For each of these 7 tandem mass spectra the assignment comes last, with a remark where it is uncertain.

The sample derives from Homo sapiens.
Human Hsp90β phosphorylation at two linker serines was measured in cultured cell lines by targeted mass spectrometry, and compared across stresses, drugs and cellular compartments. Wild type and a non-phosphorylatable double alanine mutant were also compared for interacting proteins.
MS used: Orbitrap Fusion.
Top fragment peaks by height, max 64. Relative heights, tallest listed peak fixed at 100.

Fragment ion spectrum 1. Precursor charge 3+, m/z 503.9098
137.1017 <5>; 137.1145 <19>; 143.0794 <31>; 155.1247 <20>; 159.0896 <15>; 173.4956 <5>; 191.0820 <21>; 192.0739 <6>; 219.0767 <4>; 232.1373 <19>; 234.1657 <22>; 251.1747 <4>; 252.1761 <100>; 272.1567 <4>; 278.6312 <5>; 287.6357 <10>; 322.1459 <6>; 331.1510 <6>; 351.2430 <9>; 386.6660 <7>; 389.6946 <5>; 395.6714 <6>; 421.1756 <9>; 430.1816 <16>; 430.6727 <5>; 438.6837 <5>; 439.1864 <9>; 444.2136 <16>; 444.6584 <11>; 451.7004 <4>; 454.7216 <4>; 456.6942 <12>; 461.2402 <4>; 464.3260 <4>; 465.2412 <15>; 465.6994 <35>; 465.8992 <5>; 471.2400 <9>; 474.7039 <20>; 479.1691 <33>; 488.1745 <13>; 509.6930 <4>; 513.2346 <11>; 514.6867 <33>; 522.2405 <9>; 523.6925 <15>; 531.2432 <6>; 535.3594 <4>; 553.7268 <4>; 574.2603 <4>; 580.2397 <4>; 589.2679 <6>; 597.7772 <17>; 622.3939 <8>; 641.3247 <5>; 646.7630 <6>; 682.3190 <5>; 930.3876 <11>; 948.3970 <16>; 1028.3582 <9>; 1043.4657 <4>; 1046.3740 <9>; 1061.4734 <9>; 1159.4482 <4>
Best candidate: HR[Label:13C(6)15N(4)]NSS[Phospho]SESAIVPK[Label:13C(6)15N(2)] (confidence 60%); or HR[Label:13C(6)15N(4)]NS[Phospho]SSESAIVPK[Label:13C(6)15N(2)] (confidence 25%); or HR[Label:13C(6)15N(4)]NSSS[Phospho]ESAIVPK[Label:13C(6)15N(2)] (confidence 10%)
The peaks do not settle the modification site.
Measured neutral mass: 1508.708 Da
Interpreted peaks (first sequence):
252.1761,y2
479.1691,b8-H2O^2
514.6867,b9-H2O^2
234.1657,y2-H2O
474.7039,b9-H3PO4^2
155.1247,y1
137.1145,y1-H2O
948.3970,b9-H3PO4
523.6925,b9^2
488.1745,b8^2
444.6584,b7^2
287.6357,b5-H3PO4^2
1046.3740,b9
439.1864,b8-H3PO4^2
351.2430,y3
471.2400,p-H3PO4^3
1028.3582,b9-H2O
622.3939,y6
395.6714,b7-H3PO4^2
331.1510,b6-H3PO4^2
531.2432,b10-H3PO4^2
272.1567,internal-SAI
535.3594,y5
574.2603,b5-H3PO4
464.3260,y4

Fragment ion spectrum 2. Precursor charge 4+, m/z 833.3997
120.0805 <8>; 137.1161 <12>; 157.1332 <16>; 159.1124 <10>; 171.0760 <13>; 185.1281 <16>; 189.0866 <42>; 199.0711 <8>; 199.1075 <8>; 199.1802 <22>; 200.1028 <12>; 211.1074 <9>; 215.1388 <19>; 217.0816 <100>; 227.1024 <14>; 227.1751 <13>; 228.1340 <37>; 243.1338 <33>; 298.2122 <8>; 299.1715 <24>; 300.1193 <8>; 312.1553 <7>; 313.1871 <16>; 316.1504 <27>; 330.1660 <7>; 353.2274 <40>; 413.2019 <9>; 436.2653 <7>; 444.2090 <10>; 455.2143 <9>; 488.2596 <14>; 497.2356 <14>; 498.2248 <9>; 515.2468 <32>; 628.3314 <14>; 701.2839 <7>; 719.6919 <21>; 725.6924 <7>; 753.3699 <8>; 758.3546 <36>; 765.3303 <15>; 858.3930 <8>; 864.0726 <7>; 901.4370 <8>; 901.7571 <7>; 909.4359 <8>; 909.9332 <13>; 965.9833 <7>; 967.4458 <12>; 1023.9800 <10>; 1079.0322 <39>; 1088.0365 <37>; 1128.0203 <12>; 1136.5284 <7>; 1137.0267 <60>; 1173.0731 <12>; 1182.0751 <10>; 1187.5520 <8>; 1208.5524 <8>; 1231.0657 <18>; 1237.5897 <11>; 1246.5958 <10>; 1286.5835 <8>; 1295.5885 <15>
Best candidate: SEVQAIIESTPELDMDK[Label:13C(6)15N(2)]DLSGYK[Label:13C(6)15N(2)]GSST[Phospho]PTK[Label:13C(6)15N(2)] (confidence 70%); or SEVQAIIESTPELDMDK[Label:13C(6)15N(2)]DLSGYK[Label:13C(6)15N(2)]GS[Phospho]STPTK[Label:13C(6)15N(2)] (confidence 15%); or SEVQAIIESTPELDMDK[Label:13C(6)15N(2)]DLSGYK[Label:13C(6)15N(2)]GSS[Phospho]TPTK[Label:13C(6)15N(2)] (confidence 15%)
The peaks do not settle the modification site.
Measured neutral mass: 3329.570 Da
Interpreted peaks (first sequence):
217.0816,b2
1137.0267,y20^2
189.0866,a2
353.2274,y3
228.1340,internal-VQ
1088.0365,y20-H3PO4^2
758.3546,y20^3
243.1338,internal-IE
515.2468,b5
316.1504,b3
299.1715,internal-VQA
199.1802,internal-II-CO
215.1388,internal-IE-CO
1231.0657,y22^2
157.1332,internal-AI-CO
313.1871,internal-QAI
185.1281,internal-AI
1295.5885,y23^2
765.3303,y7
227.1024,internal-PE
628.3314,b6
497.2356,b5-H2O
227.1751,internal-II
909.9332,y16^2
200.1028,internal-QA
967.4458,y17^2
1128.0203,y20-H2O^2
137.1161,y1-H2O
444.2090,b4
1023.9800,y18^2
1246.5958,y23-H3PO4^2
1182.0751,y22-H3PO4^2
498.2248,b5-NH3
455.2143,internal-PELD
1208.5524,y11
199.1075,internal-TP
1187.5520,y21^2
1286.5835,y23-H2O^2
901.4370,y8
199.0711,b2-H2O
298.2122,internal-AII
312.1553,internal-IES-H2O
330.1660,internal-IES
436.2653,y4-H3PO4
701.2839,internal-PELDMD
901.7571,y24^3

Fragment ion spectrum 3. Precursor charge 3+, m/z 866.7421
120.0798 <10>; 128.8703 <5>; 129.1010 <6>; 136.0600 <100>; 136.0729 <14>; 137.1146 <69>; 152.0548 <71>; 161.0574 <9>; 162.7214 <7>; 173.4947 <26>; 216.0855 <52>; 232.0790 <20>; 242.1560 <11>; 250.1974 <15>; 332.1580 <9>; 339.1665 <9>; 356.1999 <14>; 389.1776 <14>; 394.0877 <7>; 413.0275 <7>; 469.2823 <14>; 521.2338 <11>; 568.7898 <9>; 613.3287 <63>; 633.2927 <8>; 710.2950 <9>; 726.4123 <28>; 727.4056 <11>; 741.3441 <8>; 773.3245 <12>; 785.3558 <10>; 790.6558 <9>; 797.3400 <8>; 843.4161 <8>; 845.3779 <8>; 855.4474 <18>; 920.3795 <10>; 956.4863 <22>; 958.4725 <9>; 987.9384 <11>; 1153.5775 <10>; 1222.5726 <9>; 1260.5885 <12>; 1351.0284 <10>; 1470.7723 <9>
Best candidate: LK[Label:13C(6)15N(2)]PFFEGMSQSSS[Phospho]QTEIGSLNSK[Label:13C(6)15N(2)] (confidence 65%); or LK[Label:13C(6)15N(2)]PFFEGMSQSS[Phospho]SQTEIGSLNSK[Label:13C(6)15N(2)] (confidence 20%); or LK[Label:13C(6)15N(2)]PFFEGMSQS[Phospho]SSQTEIGSLNSK[Label:13C(6)15N(2)] (confidence 5%); or LK[Label:13C(6)15N(2)]PFFEGMS[Phospho]QSSSQTEIGSLNSK[Label:13C(6)15N(2)] (confidence 5%)
The peaks do not settle the modification site.
Measured neutral mass: 2597.204 Da
Interpreted peaks (first sequence):
137.1146,y1-H2O
613.3287,y6
726.4123,y7
956.4863,y9
855.4474,y8
250.1974,b2
356.1999,y3
469.2823,y4
1260.5885,b11
242.1560,y2
521.2338,internal-PFFE
727.4056,y7+i
120.0798,Imm-F
1153.5775,y11-H3PO4
339.1665,y3-NH3
1222.5726,b22^2
958.4725,b8

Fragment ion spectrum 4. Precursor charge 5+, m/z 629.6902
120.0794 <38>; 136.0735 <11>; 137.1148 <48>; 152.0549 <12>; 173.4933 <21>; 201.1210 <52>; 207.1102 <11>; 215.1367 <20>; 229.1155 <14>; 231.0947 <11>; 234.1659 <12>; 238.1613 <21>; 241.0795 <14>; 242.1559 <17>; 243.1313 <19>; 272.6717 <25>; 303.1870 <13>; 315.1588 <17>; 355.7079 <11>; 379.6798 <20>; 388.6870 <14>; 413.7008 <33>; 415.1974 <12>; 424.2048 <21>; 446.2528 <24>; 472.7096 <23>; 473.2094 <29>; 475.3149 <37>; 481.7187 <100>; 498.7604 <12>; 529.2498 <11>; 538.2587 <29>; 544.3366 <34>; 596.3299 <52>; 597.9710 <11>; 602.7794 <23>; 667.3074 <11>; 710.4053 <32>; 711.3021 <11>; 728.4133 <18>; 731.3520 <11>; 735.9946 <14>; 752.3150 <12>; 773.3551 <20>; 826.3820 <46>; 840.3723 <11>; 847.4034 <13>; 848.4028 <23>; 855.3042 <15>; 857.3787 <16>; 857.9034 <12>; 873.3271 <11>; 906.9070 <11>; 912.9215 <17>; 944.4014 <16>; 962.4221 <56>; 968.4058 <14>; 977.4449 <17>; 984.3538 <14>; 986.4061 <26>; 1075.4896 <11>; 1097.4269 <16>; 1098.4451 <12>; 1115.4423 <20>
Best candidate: unknown
Measured neutral mass: 3143.415 Da

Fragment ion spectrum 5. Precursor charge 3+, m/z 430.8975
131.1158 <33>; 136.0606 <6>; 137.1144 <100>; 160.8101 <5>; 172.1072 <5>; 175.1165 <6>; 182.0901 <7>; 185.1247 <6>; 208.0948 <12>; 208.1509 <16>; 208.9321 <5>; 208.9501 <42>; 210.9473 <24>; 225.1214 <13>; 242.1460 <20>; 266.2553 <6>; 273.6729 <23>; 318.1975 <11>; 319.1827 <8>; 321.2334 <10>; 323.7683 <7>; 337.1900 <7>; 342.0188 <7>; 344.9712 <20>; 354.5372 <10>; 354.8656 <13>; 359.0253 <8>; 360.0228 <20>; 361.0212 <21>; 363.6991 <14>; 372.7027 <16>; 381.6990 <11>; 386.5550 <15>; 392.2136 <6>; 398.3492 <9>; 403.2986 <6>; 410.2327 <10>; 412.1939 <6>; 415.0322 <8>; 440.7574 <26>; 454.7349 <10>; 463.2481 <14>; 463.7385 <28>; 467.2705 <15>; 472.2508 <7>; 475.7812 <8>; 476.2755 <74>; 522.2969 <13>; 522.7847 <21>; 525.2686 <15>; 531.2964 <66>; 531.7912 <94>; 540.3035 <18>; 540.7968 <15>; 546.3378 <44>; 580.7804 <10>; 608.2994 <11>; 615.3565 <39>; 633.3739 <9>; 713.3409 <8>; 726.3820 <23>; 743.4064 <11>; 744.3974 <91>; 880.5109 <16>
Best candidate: LQAK[Label:13C(6)15N(2)]ES[Phospho]PQR[Label:13C(6)15N(4)]K[Label:13C(6)15N(2)] (confidence 99%)
Molecular formula: C32[13C]18H90N9[15N]8O19P
Precursor error: +0.3 ppm
Bond coverage: 4 of 9
Measured neutral mass: 1289.671 Da
Residues the ladder does not order: L1-Q2, A3-E5, P7-Q8, R9-K10
Interpreted peaks:
137.1144,y1-H2O
744.3974,b7-H3PO4
476.2755,y8-H3PO4^2
546.3378,y4
615.3565,y5-H3PO4
440.7574,y7-H3PO4^2
273.6729,y4^2
242.1460,b2
540.3035,y9-H3PO4^2
880.5109,y7-H3PO4
372.7027,b7-H3PO4^2
525.2686,y8^2
540.7968,y9-H3PO4^2+i
225.1214,b2-NH3
321.2334,y2
580.7804,y9-NH3^2
319.1827,internal-AK[Label:13C(6)15N(2)]E-H2O
713.3409,y5
337.1900,internal-AK[Label:13C(6)15N(2)]E

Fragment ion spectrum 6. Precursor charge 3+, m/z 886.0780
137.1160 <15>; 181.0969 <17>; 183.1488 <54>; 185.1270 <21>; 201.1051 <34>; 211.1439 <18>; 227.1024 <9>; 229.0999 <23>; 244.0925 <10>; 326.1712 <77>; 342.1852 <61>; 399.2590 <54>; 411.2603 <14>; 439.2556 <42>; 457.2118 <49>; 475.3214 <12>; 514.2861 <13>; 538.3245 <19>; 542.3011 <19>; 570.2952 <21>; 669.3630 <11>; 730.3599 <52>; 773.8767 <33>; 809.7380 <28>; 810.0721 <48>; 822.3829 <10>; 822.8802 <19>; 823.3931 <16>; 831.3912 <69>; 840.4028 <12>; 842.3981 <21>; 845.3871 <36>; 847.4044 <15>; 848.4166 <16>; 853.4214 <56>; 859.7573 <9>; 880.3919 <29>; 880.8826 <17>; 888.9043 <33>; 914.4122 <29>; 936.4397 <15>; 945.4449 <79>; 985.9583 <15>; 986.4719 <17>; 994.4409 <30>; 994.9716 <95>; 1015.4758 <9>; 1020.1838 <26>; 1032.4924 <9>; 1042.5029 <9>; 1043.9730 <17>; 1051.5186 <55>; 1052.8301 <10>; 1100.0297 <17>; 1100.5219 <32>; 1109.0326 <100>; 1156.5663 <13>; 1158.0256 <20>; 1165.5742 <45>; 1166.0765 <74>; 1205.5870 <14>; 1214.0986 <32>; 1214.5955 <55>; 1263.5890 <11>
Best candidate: MPIDLVIDDR[Label:13C(6)15N(4)]EGGSK[Label:13C(6)15N(2)]S[Phospho]DSEDITR[Label:13C(6)15N(4)] (confidence 80%); or MPIDLVIDDR[Label:13C(6)15N(4)]EGGS[Phospho]K[Label:13C(6)15N(2)]SDSEDITR[Label:13C(6)15N(4)] (confidence 15%)
The peaks do not settle the modification site.
Measured neutral mass: 2655.212 Da
Interpreted peaks (first sequence):
1109.0326,y20-H3PO4^2
994.9716,y18-H3PO4^2
945.4449,y17-H3PO4^2
326.1712,internal-PID
1166.0765,y21-H3PO4^2+i
831.3912,y15-H3PO4^2
342.1852,b3
853.4214,p-H3PO4^3
1051.5186,y19-H3PO4^2
1214.5955,y22-H3PO4^2+i
399.2590,y3
183.1488,internal-PI-CO
730.3599,y6
457.2118,b4
1165.5742,y21-H3PO4^2
439.2556,internal-PIDL
845.3871,y7
201.1051,a2
773.8767,y14-H3PO4^2
888.9043,y16-H3PO4^2
1214.0986,y22-H3PO4^2
1100.5219,y19^2
994.4409,y17^2
914.4122,y8-H3PO4
229.0999,b2
842.3981,y22^3
185.1270,y1
570.2952,b5
1158.0256,y20^2
538.3245,internal-PIDLV
542.3011,a5
211.1439,internal-PI
1043.9730,y18^2
514.2861,y4
669.3630,b6
244.0925,internal-EGG

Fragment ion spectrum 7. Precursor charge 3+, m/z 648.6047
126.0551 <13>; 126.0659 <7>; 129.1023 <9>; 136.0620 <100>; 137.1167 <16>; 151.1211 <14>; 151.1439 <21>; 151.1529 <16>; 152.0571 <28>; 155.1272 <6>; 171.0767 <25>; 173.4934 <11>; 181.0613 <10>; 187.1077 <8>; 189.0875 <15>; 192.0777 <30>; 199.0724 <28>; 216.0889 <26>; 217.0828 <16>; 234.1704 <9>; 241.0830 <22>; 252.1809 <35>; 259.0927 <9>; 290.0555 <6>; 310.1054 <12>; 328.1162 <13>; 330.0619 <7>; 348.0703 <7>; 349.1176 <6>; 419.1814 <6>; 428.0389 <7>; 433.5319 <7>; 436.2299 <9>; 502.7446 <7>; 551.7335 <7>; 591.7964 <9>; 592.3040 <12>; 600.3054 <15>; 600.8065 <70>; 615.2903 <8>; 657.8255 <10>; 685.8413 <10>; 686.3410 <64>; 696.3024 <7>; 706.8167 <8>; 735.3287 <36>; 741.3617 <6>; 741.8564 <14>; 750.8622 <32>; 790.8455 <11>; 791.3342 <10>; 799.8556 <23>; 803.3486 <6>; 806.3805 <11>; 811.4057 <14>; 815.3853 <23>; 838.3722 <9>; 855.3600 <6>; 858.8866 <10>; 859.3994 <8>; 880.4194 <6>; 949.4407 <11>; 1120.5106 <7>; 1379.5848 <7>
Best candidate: ESEEGNPVR[Label:13C(6)15N(4)]GSEEDS[Phospho]PK[Label:13C(6)15N(2)] (confidence 98%)
Molecular formula: C61[13C]12H117N16[15N]6O37P
Precursor error: +0.5 ppm
Bond coverage: 8 of 16
Measured neutral mass: 1942.792 Da
Residues the ladder does not order: E1-S2, N6-V8, R9-D14
Interpreted peaks:
600.8065,y11-H3PO4^2
686.3410,y13-H3PO4^2
735.3287,y13^2
252.1809,y2
750.8622,y14-H3PO4^2
199.0724,b2-H2O
815.3853,y15-H3PO4^2
799.8556,y14^2
137.1167,y1-H2O
217.0828,b2
189.0875,a2
328.1162,b3-H2O
790.8455,y14-H2O^2
657.8255,y12-H3PO4^2
791.3342,y14-NH3^2
436.2299,y4-H3PO4
259.0927,y4-NH3^2
838.3722,y8-H3PO4
234.1704,y2-H2O
706.8167,y12^2
502.7446,y9-H3PO4^2
551.7335,y9^2
419.1814,y3
855.3600,y15-H2O^2
155.1272,y1